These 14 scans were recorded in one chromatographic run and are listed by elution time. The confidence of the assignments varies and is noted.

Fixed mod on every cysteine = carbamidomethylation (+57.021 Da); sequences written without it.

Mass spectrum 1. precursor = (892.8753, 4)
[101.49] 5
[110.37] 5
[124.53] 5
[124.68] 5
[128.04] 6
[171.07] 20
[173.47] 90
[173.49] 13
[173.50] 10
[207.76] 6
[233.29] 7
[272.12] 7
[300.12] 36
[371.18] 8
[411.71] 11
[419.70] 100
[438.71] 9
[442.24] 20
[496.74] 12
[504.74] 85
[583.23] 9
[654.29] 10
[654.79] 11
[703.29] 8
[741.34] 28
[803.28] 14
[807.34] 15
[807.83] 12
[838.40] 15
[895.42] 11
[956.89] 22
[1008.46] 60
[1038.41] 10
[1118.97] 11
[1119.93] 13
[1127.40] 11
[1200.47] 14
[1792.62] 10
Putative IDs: unidentified
Neutral mass: 3567.472 Da

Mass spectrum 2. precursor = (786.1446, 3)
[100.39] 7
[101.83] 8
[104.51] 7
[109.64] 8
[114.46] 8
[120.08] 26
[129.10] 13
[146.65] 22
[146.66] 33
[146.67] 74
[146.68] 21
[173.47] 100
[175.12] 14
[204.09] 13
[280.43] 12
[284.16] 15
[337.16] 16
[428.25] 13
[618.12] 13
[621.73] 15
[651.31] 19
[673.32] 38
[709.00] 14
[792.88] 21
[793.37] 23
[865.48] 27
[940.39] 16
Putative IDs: unassigned
Neutral mass: 2355.412 Da

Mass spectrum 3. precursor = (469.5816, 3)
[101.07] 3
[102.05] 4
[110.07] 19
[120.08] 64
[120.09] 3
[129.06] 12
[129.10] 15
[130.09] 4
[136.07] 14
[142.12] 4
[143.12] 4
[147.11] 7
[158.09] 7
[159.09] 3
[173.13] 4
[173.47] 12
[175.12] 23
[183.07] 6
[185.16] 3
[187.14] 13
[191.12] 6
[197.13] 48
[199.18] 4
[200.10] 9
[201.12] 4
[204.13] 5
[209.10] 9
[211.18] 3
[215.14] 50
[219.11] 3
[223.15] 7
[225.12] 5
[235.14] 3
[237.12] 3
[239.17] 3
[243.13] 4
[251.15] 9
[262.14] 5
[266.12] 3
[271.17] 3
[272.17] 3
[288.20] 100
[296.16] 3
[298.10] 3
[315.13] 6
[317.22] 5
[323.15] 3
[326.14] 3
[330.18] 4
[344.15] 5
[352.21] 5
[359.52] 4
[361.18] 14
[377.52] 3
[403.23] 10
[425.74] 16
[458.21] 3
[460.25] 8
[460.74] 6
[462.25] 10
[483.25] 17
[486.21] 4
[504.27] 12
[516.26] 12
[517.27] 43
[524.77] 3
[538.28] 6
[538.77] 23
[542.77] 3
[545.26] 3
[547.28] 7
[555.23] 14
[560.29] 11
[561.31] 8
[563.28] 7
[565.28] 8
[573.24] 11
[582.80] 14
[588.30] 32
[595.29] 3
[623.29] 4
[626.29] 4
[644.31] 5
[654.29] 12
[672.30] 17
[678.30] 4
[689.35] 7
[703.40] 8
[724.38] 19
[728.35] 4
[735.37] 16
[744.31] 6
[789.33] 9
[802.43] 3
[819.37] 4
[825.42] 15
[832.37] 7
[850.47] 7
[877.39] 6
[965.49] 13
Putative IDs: no peptide assigned
Neutral mass: 1405.723 Da

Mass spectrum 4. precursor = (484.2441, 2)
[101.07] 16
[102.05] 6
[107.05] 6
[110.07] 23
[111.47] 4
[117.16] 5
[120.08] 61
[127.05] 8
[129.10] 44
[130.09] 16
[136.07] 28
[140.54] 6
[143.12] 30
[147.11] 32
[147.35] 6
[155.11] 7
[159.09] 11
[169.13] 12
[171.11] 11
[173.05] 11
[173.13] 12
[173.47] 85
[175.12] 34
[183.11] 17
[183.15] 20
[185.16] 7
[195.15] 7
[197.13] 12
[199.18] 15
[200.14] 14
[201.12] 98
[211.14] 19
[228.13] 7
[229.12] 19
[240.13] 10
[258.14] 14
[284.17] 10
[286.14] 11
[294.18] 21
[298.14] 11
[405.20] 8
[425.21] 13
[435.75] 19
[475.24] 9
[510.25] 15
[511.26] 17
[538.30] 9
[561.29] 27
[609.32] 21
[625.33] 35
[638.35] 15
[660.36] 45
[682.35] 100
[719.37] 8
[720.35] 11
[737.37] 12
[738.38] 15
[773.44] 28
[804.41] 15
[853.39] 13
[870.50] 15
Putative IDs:
- DGLGSLSYR: 85%
- another sequence or form: 15%
Elemental formula: C41H66N12O15; Neutral mass: 966.474 Da
Peak labels:
y1 175.12
y3 425.21
y4 538.30
y5 625.33
y6 682.35
b2 173.05
b3 286.14
a3 258.14
parent-H2O++ 475.24
internal GLG 228.13
imm. Y 136.07

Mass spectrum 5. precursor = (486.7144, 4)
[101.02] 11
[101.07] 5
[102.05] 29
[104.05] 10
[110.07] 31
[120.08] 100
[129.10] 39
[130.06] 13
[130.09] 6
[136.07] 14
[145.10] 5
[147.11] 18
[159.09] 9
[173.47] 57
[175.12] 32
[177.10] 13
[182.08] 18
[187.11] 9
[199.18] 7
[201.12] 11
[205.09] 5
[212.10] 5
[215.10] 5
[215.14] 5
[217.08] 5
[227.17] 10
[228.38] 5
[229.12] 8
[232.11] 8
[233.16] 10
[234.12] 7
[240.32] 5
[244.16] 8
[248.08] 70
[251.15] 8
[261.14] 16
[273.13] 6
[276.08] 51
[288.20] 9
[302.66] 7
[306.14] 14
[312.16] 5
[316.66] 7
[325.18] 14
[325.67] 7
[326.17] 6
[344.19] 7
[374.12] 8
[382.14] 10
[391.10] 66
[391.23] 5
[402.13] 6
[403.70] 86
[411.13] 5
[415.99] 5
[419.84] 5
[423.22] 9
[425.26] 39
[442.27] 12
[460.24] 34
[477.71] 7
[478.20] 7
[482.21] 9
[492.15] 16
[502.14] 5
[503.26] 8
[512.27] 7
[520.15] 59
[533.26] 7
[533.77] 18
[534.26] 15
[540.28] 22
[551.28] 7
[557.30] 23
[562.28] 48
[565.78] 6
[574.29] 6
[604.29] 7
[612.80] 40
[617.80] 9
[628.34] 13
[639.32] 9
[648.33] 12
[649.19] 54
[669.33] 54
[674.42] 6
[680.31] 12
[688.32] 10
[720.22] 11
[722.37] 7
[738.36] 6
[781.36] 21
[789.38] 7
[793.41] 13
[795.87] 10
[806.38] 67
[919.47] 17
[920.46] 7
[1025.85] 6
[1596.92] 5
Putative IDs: no reliable match
Neutral mass: 1942.828 Da

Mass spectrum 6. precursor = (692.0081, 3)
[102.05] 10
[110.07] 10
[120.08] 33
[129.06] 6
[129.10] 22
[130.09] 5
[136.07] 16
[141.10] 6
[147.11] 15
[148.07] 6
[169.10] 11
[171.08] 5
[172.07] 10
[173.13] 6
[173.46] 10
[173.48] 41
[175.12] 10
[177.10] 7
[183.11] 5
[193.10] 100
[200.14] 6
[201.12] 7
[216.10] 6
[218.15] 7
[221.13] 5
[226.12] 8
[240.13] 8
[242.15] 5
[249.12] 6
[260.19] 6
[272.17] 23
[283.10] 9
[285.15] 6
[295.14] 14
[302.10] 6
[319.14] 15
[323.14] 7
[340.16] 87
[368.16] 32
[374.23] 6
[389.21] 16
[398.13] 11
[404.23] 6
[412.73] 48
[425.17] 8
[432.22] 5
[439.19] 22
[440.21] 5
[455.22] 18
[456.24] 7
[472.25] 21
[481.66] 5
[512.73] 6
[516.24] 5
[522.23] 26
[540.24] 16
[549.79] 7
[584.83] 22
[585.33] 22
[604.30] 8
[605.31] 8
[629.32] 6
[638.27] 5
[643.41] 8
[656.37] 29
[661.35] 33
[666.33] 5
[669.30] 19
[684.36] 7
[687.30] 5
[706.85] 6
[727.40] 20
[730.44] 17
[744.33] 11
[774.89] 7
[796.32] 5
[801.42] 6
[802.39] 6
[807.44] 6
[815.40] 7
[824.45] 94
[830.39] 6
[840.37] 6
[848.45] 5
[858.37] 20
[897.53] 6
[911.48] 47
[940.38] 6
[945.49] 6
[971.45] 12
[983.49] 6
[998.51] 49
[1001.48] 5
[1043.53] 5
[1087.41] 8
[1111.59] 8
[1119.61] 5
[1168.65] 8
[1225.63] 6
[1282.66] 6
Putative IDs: not identified
Neutral mass: 2073.002 Da

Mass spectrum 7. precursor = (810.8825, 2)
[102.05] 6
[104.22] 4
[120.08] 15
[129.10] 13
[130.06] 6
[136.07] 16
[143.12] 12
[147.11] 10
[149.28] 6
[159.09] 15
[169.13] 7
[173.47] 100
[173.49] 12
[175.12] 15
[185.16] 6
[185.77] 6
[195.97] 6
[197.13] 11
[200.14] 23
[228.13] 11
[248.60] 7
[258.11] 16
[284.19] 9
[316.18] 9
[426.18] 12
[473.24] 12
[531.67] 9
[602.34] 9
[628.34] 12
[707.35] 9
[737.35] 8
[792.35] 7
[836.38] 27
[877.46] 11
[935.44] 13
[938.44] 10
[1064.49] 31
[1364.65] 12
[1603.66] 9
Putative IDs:
- EQWIEVEAYSPNR: 90%
Elemental formula: C72H105N19O24; Neutral mass: 1619.750 Da
Peak labels:
y1 175.12
y4 473.24
y6 707.35
y7 836.38
y8 935.44
y9 1064.49
b2 258.11
y12-H2O++ 737.35
b3-H2O 426.18
a1 102.05
imm. Y 136.07
imm. W 159.09

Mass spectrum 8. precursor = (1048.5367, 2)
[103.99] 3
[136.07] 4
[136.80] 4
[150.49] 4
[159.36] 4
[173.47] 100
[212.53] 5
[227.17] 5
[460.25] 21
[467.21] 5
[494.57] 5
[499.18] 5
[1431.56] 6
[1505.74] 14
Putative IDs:
- LLYSNPDNTQYLTLPSTR: 60%
- another sequence or form: 40%
Neutral mass: 2095.059 Da
Peak labels:
y4 460.25
y13 1505.74
b2 227.17
imm. Y 136.07

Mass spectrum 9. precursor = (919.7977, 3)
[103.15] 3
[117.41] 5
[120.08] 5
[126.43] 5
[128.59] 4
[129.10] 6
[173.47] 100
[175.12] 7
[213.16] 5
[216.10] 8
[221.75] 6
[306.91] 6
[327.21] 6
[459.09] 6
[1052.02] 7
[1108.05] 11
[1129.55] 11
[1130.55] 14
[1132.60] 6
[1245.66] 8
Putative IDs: unassigned
Neutral mass: 2756.371 Da

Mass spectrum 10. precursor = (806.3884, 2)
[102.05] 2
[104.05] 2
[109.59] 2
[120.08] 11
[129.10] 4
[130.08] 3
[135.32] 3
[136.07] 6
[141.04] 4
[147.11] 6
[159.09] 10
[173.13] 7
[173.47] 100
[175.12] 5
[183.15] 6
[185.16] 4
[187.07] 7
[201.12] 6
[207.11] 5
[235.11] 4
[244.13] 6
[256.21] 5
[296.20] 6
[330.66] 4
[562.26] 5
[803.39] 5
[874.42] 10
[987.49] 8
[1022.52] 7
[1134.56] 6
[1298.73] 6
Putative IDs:
- SFDQFIAEEEGALR: 90%
Elemental formula: C71H106N18O25; Neutral mass: 1610.762 Da
Peak labels:
y1 175.12
y7 803.39
y8 874.42
y9 987.49
y10 1134.56
b2 235.11
a2 207.11
imm. E 102.05
imm. F 120.08

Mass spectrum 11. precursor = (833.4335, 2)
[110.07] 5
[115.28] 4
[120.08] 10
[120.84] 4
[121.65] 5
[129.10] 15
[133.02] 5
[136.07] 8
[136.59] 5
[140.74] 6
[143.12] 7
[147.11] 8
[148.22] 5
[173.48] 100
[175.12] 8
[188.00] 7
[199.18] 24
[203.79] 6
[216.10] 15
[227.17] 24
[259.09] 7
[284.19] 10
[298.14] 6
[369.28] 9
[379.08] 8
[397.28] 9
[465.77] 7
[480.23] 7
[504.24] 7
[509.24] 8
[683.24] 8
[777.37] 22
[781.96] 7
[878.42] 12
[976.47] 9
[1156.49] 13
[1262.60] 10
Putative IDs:
- LILGLMM(ox)TPAEFDAK: 55%
- LILGLM(ox)MTPAEFDAK: 35%
The fragments leave the site open.
Neutral mass: 1664.852 Da
Peak labels, assuming the first:
y1 147.11
y4 480.23
y7 777.37
y8 878.42
y10 1156.49
b2 227.17
b4 397.28
y1-H2O 129.10
y12-CH4SO 1262.60
a2 199.18
a4 369.28
internal ILG 284.19
internal PAE 298.14
imm. F 120.08

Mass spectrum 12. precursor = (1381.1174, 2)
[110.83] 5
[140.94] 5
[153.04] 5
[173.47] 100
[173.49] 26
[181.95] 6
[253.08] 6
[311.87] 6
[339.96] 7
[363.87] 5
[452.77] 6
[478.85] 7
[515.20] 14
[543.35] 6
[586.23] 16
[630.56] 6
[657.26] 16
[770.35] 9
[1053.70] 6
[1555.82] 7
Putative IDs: unassigned
Neutral mass: 2760.220 Da

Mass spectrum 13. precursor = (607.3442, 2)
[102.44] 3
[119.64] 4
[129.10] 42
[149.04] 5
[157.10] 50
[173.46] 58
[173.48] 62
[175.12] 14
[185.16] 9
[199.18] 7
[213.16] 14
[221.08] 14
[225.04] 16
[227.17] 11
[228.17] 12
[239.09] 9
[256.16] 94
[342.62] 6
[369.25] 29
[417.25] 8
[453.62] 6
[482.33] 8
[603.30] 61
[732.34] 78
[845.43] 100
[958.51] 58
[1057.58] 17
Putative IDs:
- GVVIELETTPR: 45%
- GVVEILETTPR: 25%
- another sequence or form: 30%
The order of two neighbouring residues is in doubt.
Neutral mass: 1212.674 Da
Peak labels, assuming the first:
y1 175.12
y5 603.30
y7 845.43
y8 958.51
y9 1057.58
b2 157.10
b3 256.16
b4 369.25
a2 129.10
a3 228.17
internal VI-CO 185.16
internal VI 213.16

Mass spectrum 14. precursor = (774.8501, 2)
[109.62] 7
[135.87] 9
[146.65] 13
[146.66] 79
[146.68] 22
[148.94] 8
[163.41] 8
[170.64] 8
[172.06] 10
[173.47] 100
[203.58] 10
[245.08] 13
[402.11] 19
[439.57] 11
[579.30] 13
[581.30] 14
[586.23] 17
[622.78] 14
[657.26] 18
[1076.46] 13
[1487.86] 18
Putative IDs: unknown
Neutral mass: 1547.686 Da

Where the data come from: The origin of the sample is Labeo rohita. Conditions of this sample: material: intestine tissue; treatment: vehicle (PBS injection); time: 48 hours post infection. Peptides were generated by digestion with trypsin. Fragmentation was carried out by HCD, with Orbitrap Fusion as the instrument.